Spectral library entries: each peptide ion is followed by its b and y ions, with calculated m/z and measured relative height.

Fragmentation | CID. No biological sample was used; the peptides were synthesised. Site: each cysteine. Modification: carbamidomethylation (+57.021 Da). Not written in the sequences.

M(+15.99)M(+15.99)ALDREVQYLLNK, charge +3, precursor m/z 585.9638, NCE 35
244.166 5 y4++
261.156 7 y2
295.078 9 b2
366.115 5 b3
374.240 7 y3
375.667 4 b6++
439.261 11 y7++
440.189 14 b7++
479.199 8 b4
487.324 14 y4
489.723 33 b8++
553.752 18 b9++
581.833 1 y9++
594.226 3 b5
635.284 19 b10++
639.346 27 y10++
650.387 21 y5
691.826 6 b11++
695.888 63 y11++
731.407 100 y12++
748.368 15 b12++
750.327 4 b6
778.446 24 y6
804.924 10 y13++
805.389 16 b13++
877.514 3 y7
879.370 4 b7
978.438 3 b8
1006.557 2 y8
1106.497 1 b9
1269.560 1 b10
1382.644 1 b11

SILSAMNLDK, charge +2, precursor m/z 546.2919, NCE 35
201.123 25 b2
262.140 4 y2
314.207 19 b3
346.176 1 y6++
375.224 4 y3
401.239 9 b4
446.234 37 y8++
472.277 9 b5
489.267 17 y4
603.317 6 b6
620.307 19 y5
691.344 17 y6
717.360 4 b7
778.376 64 y7
830.444 6 b8
891.460 100 y8
945.471 7 b9
1004.544 2 y9

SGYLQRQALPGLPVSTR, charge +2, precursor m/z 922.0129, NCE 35
276.167 1 y2
308.124 3 b3
363.199 2 y3
413.743 1 y8++
421.208 3 b4
462.267 1 y4
509.277 1 b9++
549.267 3 b5
557.804 2 b10++
559.320 26 y5
569.833 1 y11++
586.315 1 b11++
642.857 1 b12++
647.883 3 y12++
672.404 4 y6
691.383 1 b13++
705.368 22 b6
729.425 6 y7
768.454 4 y14++
784.433 2 b15++
826.478 100 y8
833.426 13 b7
878.497 5 y16++
904.464 27 b8
939.562 19 y9
1010.599 27 y10
1017.548 54 b9
1138.658 29 y11
1171.622 5 b11
1284.706 39 b12
1294.759 2 y12
1381.759 2 b13
1422.818 1 y13
1480.827 9 b14
1567.859 2 b15
1668.907 9 b16

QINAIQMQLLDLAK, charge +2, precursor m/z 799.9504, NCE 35
242.150 3 b2
331.234 9 y3
356.193 3 b3
427.230 10 b4
446.261 30 y4
466.268 1 y8++
530.297 1 y9++
540.314 11 b5
559.345 15 y5
622.358 2 y11++
668.373 10 b6
672.429 19 y6
679.379 3 y12++
927.472 7 b8
931.528 48 y8
1040.556 7 b9
1059.587 100 y9
1153.640 14 b10
1172.671 33 y10
1243.708 9 y11
1268.667 7 b11
1357.751 30 y12
1381.751 4 b12
1452.788 8 b13
1470.835 2 y13

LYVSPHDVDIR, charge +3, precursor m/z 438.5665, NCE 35
175.119 1 y1
202.119 1 y3++
277.155 12 b2
288.203 15 y2
309.166 1 y5++
349.187 1 b6++
376.223 2 b3
377.696 3 y6++
403.230 1 y3
406.701 1 b7++
426.222 15 y7++
456.235 1 b8++
463.255 2 b4
469.738 8 y8++
502.298 1 y4
513.748 7 b9++
519.272 100 y9++
560.308 1 b5
570.290 1 b10++
600.804 14 y10++
617.325 1 y5
697.367 1 b6
754.384 1 y6
812.394 1 b7
851.437 1 y7
938.469 1 y8
1026.489 1 b9

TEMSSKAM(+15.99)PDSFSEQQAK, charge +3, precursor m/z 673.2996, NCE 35
218.150 1 y2
231.098 11 b2
302.158 1 y5++
345.674 1 y6++
346.208 1 y3
362.138 2 b3
368.171 1 b7++
419.209 2 y7++
441.688 4 b8++
449.170 1 b4
462.725 1 y8++
474.267 2 y4
490.215 1 b9++
520.238 1 y9++
536.202 1 b5
547.728 3 b10++
568.765 13 y10++
591.244 4 b11++
603.310 3 y5
642.282 2 y11++
664.297 15 b6
664.779 15 b12++
677.801 1 y12++
690.342 10 y6
708.294 2 b13++
735.334 1 b7
741.848 1 y13++
772.816 1 b14++
785.364 7 y14++
828.880 26 y15++
836.845 1 b15++
837.410 5 y7
882.370 11 b8
894.401 100 y16++
900.874 2 b16++
924.442 4 y8
936.393 3 b17++
958.922 3 y17++
979.422 1 b9
1039.469 1 y9
1094.449 1 b10
1136.522 4 y10
1181.481 1 b11
1283.557 1 y11
1328.550 1 b12

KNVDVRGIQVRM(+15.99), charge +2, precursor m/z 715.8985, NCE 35
243.145 1 b2
322.154 2 y2
342.214 2 b3
360.197 1 y6++
385.219 1 b7++
421.223 1 y3
438.248 2 y7++
457.241 30 b4
487.782 100 y8++
505.791 1 b9++
545.295 3 y9++
549.281 3 y4
555.325 3 b10++
556.309 2 b5
594.830 4 y10++
633.375 35 b11++
651.851 10 y11++
662.365 5 y5
712.410 1 b6
719.387 3 y6
769.432 3 b7
875.488 2 y7
882.516 3 b8
974.556 26 y8
1010.574 2 b9
1089.583 1 y9
1109.643 3 b10
1188.652 1 y10
1265.744 2 b11
1302.695 1 y11

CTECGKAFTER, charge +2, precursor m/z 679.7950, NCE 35
262.086 18 b2
304.162 4 y2
312.161 2 y5++
376.208 8 y6++
391.128 17 b3
404.160 3 b7++
405.209 27 y3
484.735 10 y8++
528.218 4 b9++
549.256 26 y9++
551.159 19 b4
552.278 60 y4
592.739 21 b10++
599.780 25 y10++
608.180 14 b5
623.315 100 y5
736.275 11 b6
751.410 25 y6
807.312 18 b7
808.431 73 y7
954.381 17 b8
968.462 64 y8
1055.428 6 b9
1097.504 32 y9
1184.471 26 b10

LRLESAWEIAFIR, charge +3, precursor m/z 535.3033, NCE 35
175.119 6 y1
218.139 1 y3++
270.192 1 b2
288.203 15 y2
300.179 1 b5++
310.200 20 y5++
335.698 1 b6++
374.721 9 y6++
383.277 1 b3
428.737 29 b7++
435.271 90 y3
467.761 21 y7++
493.259 100 b8++
506.309 97 y4
512.319 13 b4
546.795 1 y9++
549.801 50 b9++
585.319 84 b10++
599.351 2 b5
611.317 1 y10++
619.393 44 y5
658.854 24 b11++
667.859 5 y11++
670.388 16 b6
715.396 20 b12++
748.435 16 y6
856.468 13 b7
934.515 2 y7
985.510 21 b8
1005.552 1 y8
1098.594 1 b9
1169.631 1 b10
1316.700 1 b11

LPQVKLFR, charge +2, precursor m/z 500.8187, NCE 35
175.119 2 y1
211.144 2 b2
282.187 1 y4++
322.187 4 y2
331.721 1 y5++
339.203 2 b3
340.229 1 b6++
395.750 8 y6++
413.763 1 b7++
435.271 10 y3
438.271 4 b4
444.277 100 y7++
563.366 14 y4
566.366 2 b5
662.435 15 y5
679.450 2 b6
790.493 14 y6
826.519 2 b7
887.546 2 y7

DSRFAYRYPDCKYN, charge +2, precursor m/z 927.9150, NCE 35
296.124 1 y2
359.167 1 b3
424.219 1 y3
448.722 1 b7++
480.200 1 y7++
506.236 1 b4
530.254 1 b8++
558.251 1 y8++
577.273 1 b5
578.780 14 b9++
584.250 7 y4
636.294 30 b10++
675.301 1 y10++
699.277 1 y5
716.309 1 b11++
740.336 1 b6
748.835 1 y11++
780.357 4 b12++
796.329 2 y6
861.888 100 b13++
870.402 50 y13++
896.437 3 b7
959.393 2 y7
1059.501 1 b8
1115.494 1 y8
1156.553 4 b9
1271.580 13 b10
1278.557 1 y9
1349.594 1 y10
1431.611 1 b11
1496.663 1 y11
1559.706 1 b12
1722.769 1 b13

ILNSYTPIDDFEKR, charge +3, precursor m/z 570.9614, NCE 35
175.119 1 y1
227.175 7 b2
290.166 1 y4++
303.214 1 y2
341.218 1 b3
347.680 1 y5++
405.193 1 y6++
428.250 1 b4
432.257 1 y3
461.735 1 y7++
510.261 2 y8++
560.785 7 y9++
579.325 1 y4
591.314 1 b5
642.317 6 y10++
685.833 11 y11++
692.361 1 b6
694.352 1 y5
742.854 100 y12++
799.396 11 y13++
809.379 1 y6
902.498 1 b8
922.463 1 y7
1017.525 1 b9
1019.516 1 y8
1120.563 1 y9
1132.552 1 b10
1408.663 1 b12